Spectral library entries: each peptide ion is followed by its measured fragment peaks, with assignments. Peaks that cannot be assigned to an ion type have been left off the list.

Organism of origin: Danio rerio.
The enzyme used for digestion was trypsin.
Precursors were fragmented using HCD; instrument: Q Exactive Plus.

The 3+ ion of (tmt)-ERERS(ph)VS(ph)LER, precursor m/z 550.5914
102.054;3 = immonium E
112.087;14 = immonium R-17
157.107;3 = y1-18
158.091;4 = y1-17
175.118;30 = y1
230.169;13 = whole tag
258.159;2 = b2^2
304.159;3 = y2
322.679;2 = b3^2
359.211;3 = b1
391.724;2 = b4-18^2
400.730;10 = b4^2
417.242;3 = y3
435.241;8 = b5-98^2
515.312;4 = b2
517.931;100 = parent-98^3
568.275;3 = b7-98^2
585.332;3 = y5-98
644.358;3 = b3
689.335;3 = b9-98^2
Estimated confidence: very high, 99%

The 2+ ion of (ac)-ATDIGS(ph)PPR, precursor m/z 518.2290
112.087;1 = immonium R-17
114.055;14 = b1
158.092;2 = y1-17
175.119;10 = y1
189.087;7 = TD-28 internal
197.092;17 = b2-18
199.071;8 = TD-18 internal
215.103;7 = b2
217.082;24 = TD internal
219.627;3 = y4-98^2
248.137;1 = y5-98^2
272.171;3 = y2
304.679;1 = y6-98^2
312.119;35 = b3-18
330.129;9 = b3
351.214;3 = y3-18
369.224;40 = y3
438.244;5 = y4-98
495.267;100 = y5-98
593.244;10 = y5
608.351;28 = y6-98
706.326;5 = y6
723.378;16 = y7-98
821.354;2 = y7
824.422;2 = y8-98
Estimated confidence: very high, 99%

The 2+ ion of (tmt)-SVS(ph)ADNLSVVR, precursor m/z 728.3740
158.092;1 = y1-17
175.118;14 = y1
230.169;9 = whole tag
257.160;3 = y2-17
274.187;1 = y2
317.201;5 = b1
388.275;2 = a2
416.269;3 = b2
460.286;1 = y4
485.290;5 = b3-98
556.329;1 = b4-98
573.364;1 = y5
671.357;4 = b5-98
679.383;100 = parent-98^2
687.412;8 = y6
719.364;3 = parent-18^2
769.330;1 = b5
785.393;3 = b6-98
873.476;4 = y8
883.370;1 = b6
942.497;3 = y9-98
985.512;2 = b8-98
1041.566;2 = y10-98
1084.576;2 = b9-98
1183.647;2 = b10-98
Estimated confidence: very high, 99%

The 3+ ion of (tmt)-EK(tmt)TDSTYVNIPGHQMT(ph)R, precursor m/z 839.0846
110.073;4 = immonium H
136.077;2 = immonium Y
175.121;11 = y1
258.158;5 = y2-98
327.660;3 = y5-98^2
359.215;3 = b1
389.195;3 = y3-98
404.696;18 = y7-98^2
420.198;2 = PGHQ internal
453.686;2 = y7^2
466.775;38 = b4^2
510.292;4 = b5^2
517.253;3 = y4-98
551.809;3 = b6-18^2
560.815;14 = b6^2
633.339;4 = b7-18^2
642.346;27 = b7^2
691.880;27 = b8^2
711.333;3 = y6-98
739.895;3 = b9-18^2
748.901;75 = b9^2
805.443;21 = b10^2
806.424;100 = parent-98^3
808.385;49 = y7-98
833.407;2 = parent-17^3
906.362;13 = y7
921.468;4 = y8-98
932.542;3 = b4
1035.513;11 = y9-98
1080.560;2 = b15^2
1120.627;2 = b6
1122.068;4 = b16-98^2
1134.589;3 = y10-98
1283.690;3 = b7
1382.757;2 = b8
1485.717;4 = y13-98
1496.798;4 = b9
1609.880;4 = b10
Estimated confidence: very high, 99%

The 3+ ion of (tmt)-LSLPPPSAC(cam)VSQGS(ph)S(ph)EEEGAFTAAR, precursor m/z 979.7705
101.071;4 = immonium Q
120.080;10 = immonium F
133.042;10 = immonium C(cam)
158.092;3 = y1-17
175.118;17 = y1
216.097;7 = SQ internal
230.169;15 = whole tag
232.110;5 = C(cam)V-28 internal
246.155;16 = y2
260.104;3 = C(cam)V internal
273.118;3 = SQG internal
317.191;18 = y3
343.253;7 = b1
379.196;4 = PPPS internal
418.239;25 = y4
430.284;19 = b2
450.232;4 = PPPSA internal
515.373;12 = a3
525.357;9 = b3-18
543.367;100 = b3
565.306;28 = y5
610.261;7 = PPPSAC(cam) internal
636.342;6 = y6
640.419;18 = b4
693.363;29 = y7
822.405;18 = y8
921.556;6 = b7
933.428;3 = y9-18
951.446;11 = y9
992.591;16 = b8
1080.490;4 = y10
1149.510;3 = y11-98
1152.622;9 = b9
1251.688;8 = b10
1338.726;3 = b11
1373.529;4 = y13-98
Estimated confidence: high, 95%

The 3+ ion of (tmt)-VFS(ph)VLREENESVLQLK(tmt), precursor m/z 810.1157
101.071;6 = immonium Q
102.055;3 = immonium E
120.080;8 = immonium F
230.169;20 = whole tag
242.149;2 = LQ internal
301.242;3 = a1
329.237;5 = b1
376.274;19 = y1
457.292;3 = b6-98^2
476.305;2 = b2
489.357;8 = y2
545.327;4 = b3-98
586.331;2 = b8-98^2
617.416;8 = y3
707.876;2 = b10-98^2
730.499;6 = y4
751.392;3 = b11-98^2
777.450;100 = parent-98^3
787.438;3 = y11^2
791.380;2 = b11-18^2
800.932;2 = b12-98^2
804.104;2 = parent-18^3
829.568;2 = y5
840.909;2 = b12-18^2
857.465;2 = b13-98^2
893.516;3 = y13^2
916.595;3 = y6
921.493;2 = b14-98^2
1001.558;5 = y15-98^2
Estimated confidence: very high, 99%